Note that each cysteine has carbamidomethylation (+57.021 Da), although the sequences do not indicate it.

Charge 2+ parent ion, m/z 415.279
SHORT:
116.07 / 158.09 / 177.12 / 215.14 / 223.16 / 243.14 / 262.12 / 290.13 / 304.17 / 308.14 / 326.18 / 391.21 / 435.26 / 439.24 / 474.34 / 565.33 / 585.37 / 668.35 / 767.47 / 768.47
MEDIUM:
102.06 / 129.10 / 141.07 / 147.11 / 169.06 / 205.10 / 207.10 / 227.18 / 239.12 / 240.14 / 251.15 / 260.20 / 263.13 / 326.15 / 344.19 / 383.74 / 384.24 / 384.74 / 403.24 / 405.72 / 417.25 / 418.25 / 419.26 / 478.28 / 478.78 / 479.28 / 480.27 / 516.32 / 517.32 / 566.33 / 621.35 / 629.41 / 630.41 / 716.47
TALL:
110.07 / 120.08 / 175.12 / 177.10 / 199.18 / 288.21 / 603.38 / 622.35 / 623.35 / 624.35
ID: LIETLIK (prob. 0.90)
Intensity explained: 12% | Bond coverage: 5 of 6
Identified fragments: immonium E 102.06, y1-H2O 129.10, y1 147.11, a2 199.18, b2 227.18, y2 260.20, y4 474.34, y5-H2O 585.37, y5 603.38, y6 716.47

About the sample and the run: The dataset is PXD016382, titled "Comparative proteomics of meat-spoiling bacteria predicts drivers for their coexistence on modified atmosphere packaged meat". Sample conditions: material: bacterial cells; medium: meat simulation medium; time: exponential growth phase. The proteins were cleaved with trypsin. The spectra come from Q Exactive HF-X, and fragmentation was by HCD.